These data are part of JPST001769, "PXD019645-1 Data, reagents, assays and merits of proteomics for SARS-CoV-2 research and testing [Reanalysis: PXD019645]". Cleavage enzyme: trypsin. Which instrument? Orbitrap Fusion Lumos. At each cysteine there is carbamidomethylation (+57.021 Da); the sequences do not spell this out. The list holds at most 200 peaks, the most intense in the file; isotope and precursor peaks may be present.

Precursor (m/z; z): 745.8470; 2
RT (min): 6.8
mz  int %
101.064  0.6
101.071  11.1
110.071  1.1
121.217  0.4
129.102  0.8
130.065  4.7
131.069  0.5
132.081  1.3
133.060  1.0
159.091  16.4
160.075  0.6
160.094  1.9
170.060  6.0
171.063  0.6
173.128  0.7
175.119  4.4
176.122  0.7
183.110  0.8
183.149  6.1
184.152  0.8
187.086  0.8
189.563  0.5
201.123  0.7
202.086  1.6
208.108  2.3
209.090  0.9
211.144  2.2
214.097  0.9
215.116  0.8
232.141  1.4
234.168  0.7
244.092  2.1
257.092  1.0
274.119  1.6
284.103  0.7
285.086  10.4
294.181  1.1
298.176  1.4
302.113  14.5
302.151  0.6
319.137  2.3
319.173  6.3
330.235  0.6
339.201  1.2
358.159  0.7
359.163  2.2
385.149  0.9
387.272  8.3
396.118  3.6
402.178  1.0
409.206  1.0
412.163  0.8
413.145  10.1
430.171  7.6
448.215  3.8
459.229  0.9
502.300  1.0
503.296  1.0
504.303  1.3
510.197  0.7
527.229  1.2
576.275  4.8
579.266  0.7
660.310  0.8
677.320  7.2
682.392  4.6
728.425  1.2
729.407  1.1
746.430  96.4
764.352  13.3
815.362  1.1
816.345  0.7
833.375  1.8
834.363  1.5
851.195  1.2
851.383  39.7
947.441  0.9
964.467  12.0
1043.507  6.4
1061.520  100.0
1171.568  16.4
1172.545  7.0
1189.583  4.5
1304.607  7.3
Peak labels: 101.07 is Imm-Q; 159.09 is Imm-W; 160.09 is Imm-W M+1; 173.13 is internal IS-CO; 175.12 is y1; 176.12 is y1 M+1; 183.15 is internal PI-CO; 184.15 is internal PI-CO M+1; 201.12 is internal IS; 211.14 is internal PI; 215.12 is y2-NH3; 232.14 is y2; 244.09 is internal DQ; 274.12 is a2; 284.10 is b2-H2O; 298.18 is internal PIS; 302.11 is b2; 319.17 is y3; 339.20 is internal QPI; 402.18 is a3; 412.16 is b3-H2O; 413.15 is b3-NH3; 430.17 is b3; 448.22 is y4; 510.20 is b4-NH3; 527.23 is b4; 576.28 is y5; 677.32 is y6; 764.35 is y7; 833.38 is y8-H2O; 834.36 is y8-NH3; 851.38 is y8; 947.44 is y9-NH3; 964.47 is y9; 1043.51 is y10-H2O; 1061.52 is y10; 1171.57 is y11-H2O; 1172.55 is y11-NH3; 1189.58 is y11; 1304.61 is y12
First choice: WDQPISSTQESGR - high
PTMs: none; Chemical formula: C62H95N19O24; Calculated mass: 1489.6797 Da; Intensity explained: 65%; Precursor neutral mass: 1489.679 Da; Residues the ladder does not order: none